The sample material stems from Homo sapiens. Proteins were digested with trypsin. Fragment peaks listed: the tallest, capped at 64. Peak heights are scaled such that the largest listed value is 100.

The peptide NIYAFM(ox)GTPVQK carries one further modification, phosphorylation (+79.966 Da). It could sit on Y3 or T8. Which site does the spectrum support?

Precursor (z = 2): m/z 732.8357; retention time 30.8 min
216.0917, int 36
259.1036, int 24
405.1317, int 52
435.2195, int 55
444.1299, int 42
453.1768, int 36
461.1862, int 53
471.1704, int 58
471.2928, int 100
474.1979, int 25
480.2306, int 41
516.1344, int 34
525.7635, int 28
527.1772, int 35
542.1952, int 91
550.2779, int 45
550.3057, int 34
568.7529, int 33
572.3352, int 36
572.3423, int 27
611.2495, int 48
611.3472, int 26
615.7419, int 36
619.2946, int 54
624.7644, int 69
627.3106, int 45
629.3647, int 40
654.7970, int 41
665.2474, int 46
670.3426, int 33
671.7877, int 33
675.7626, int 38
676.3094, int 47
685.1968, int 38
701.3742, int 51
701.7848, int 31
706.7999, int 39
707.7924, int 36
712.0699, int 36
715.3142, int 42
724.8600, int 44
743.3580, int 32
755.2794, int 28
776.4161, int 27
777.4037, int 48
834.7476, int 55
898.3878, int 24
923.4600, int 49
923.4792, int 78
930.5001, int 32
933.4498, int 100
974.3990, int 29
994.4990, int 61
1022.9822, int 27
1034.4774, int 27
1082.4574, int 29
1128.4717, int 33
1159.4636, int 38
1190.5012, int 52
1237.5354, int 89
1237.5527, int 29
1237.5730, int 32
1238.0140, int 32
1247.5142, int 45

b3 at 471.1704, b4 at 542.1952 and y9 at 994.4990 can be matched with the modification on Y3, but not with it on T8. The modification sits at Y3, so the peptide is NIY(ph)AFM(ox)GTPVQK.

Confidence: very strong
Fragment assignments: y4 = 471.29; b4 = 542.20; y10 = 1237.54; y9 = 994.50; b3 = 471.17; b10 = 1190.50; y8 = 923.46; y6 = 629.36; y5 = 572.34; y6-H2O = 611.35